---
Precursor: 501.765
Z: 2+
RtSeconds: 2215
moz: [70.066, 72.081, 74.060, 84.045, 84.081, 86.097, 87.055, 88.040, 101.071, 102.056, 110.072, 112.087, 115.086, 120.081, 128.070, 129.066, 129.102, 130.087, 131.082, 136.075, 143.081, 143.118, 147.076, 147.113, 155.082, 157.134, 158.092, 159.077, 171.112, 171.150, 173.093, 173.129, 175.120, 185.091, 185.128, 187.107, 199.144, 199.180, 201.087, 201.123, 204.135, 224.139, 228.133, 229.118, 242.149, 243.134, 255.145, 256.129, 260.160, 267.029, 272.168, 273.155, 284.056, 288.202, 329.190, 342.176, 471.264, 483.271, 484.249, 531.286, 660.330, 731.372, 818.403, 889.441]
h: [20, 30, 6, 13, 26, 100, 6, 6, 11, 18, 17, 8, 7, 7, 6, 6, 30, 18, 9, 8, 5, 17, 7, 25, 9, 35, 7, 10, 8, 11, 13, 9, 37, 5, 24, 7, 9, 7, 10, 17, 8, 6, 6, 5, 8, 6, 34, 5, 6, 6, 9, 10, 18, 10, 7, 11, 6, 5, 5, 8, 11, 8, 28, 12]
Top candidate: LASAENEIR
Confidence in the match: 0.99
Chemical formula: C41H71N13O16
Calculated monoisotopic mass: 1001.5142 Da
Matched intensity: 38%
Bonds covered: 7 of 8
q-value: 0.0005
Organism: Caenorhabditis elegans
Measured neutral mass: 1001.515 Da
Residues whose order the peaks leave open: N6-E7
What each peak is:
86.10	immonium L/I
175.12	y1
157.13	a2
818.40	y7
185.13	b2
102.06	immonium E
84.05	immonium E-H2O
889.44	y8
660.33	y5
288.20	y2
112.09	immonium R-NH3
731.37	y6
531.29	y4
158.09	y1-NH3
87.06	immonium N

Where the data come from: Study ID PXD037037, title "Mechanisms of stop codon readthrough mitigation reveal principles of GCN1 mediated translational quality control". Organisms in this study: Caenorhabditis elegans and Homo sapiens. Worm lysates were used for GFP-Trap or UV-crosslinked biotinylated-probe mRNA pull-down. Bound proteins were digested on-bead with the iST kit (trypsin) and measured label-free on a Q Exactive HF. Proteins were subjected to digestion with trypsin. The instrument was Q Exactive HF, and the fragmentation method was HCD.